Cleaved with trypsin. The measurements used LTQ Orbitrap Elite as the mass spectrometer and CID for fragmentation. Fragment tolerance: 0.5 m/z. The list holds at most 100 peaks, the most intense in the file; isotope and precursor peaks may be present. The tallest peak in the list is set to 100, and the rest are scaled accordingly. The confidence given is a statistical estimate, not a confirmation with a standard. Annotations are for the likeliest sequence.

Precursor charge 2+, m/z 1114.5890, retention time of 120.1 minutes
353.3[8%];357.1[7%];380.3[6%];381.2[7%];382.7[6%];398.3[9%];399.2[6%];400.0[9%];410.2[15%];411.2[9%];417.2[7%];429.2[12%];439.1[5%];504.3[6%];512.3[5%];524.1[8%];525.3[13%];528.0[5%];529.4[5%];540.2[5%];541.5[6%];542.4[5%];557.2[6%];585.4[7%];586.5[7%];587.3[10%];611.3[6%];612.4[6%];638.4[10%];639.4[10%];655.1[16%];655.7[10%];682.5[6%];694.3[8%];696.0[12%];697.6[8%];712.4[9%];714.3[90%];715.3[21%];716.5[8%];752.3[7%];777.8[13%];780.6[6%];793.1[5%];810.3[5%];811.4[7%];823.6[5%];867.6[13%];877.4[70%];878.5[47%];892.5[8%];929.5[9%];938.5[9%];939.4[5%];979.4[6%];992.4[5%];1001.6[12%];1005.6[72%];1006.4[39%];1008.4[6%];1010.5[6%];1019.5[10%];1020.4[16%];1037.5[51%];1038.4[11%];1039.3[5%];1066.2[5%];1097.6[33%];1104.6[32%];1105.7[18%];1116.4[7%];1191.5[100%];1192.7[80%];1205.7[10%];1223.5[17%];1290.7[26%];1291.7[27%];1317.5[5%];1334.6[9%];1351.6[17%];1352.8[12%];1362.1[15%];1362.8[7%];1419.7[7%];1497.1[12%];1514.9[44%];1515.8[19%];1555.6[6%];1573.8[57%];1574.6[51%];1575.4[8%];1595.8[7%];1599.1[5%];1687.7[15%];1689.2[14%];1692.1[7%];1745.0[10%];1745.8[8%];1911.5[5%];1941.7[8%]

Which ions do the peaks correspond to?
y3-NH3 400.0, y3 417.2, y4 504.3, b5-NH3 524.1, b5 541.5, y10-H2O^2+ 587.3, b6-NH3 638.4, y6 714.3, y6 isotope 715.3, b7 752.3, b8 867.6, y7 877.4, y7 isotope 878.5, b9 938.5, b9 isotope 939.4, y18^2+ 1001.6, y8 1005.6, y8 isotope 1006.4, b10-H2O 1019.5, b10-NH3 1020.4, b10 1037.5, b10 isotope 1038.4, y9 1104.6, y10 1191.5, y10 isotope 1192.7, b12-H2O 1205.7, b12 1223.5, y11 1290.7, b13-NH3 1334.6, b13 1351.6, b14 1514.9, b14 isotope 1515.8, y14 1573.8, y15 1687.7, y16 1745.0, y16 isotope 1745.8

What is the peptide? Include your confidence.
1) LIEQGNPDAVSVQYPLSELR - 99%